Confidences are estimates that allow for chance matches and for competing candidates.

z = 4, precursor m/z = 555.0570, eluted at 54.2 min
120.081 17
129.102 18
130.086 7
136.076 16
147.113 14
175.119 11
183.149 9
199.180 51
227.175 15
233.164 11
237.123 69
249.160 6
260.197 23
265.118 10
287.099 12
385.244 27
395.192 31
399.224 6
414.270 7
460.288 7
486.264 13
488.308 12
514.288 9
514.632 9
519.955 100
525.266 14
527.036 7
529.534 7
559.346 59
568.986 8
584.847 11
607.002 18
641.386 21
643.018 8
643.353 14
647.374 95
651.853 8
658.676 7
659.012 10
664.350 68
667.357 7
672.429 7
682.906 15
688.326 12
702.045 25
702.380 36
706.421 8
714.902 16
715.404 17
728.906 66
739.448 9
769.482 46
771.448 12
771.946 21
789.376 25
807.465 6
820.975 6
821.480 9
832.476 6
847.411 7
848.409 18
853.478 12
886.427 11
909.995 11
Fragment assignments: y1 +R 175.119, y10²⁺ 584.847, y11²⁺ +L 641.386, y12²⁺ +M(+15.99) 714.902, y13²⁺ +L 771.448, y13³⁺ 514.632, y14³⁺ +Y 568.986, y15²⁺ +N 909.995, y15³⁺ 607.002, y16³⁺ +D(+57.02) 664.350, y17³⁺ +L 702.045, b2 +IL 227.175, b3 +D(+57.02) 399.224, y12-CH4SO²⁺ 682.906, y13-CH4SO²⁺ 739.448, a2 199.180, immonium Y 136.076, y17³⁺ iso1 702.380, y12²⁺ iso1 715.404, y13²⁺ iso1 771.946
Leading candidate: ILD(+57.02)NYLM(+15.99)LEVKDRPVIGR
How sure: 0.80
Close rivals: (+57.02)-ILDNYLM(+15.99)LEVKDRPVIGR 0.05
The site of the modification is ambiguous.
Source protein: Condensin complex subunit dpy-26 (dpy-26, G5EGE9); Organism: Caenorhabditis elegans; Neutral mass: 2216.199 Da

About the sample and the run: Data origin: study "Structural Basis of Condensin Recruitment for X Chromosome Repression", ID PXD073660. Source organism: Caenorhabditis elegans. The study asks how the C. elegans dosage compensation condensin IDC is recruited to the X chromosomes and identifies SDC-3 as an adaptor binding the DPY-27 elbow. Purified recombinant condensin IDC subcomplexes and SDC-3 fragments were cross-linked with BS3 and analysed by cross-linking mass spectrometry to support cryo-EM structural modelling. Sample details: treatment: BS3 cross-linking; dose: 0.5 mM BS3; extract: in-gel trypsin digest of cross-linked bands. Peptides were generated by digestion with trypsin. Acquisition was done on Orbitrap Ascend.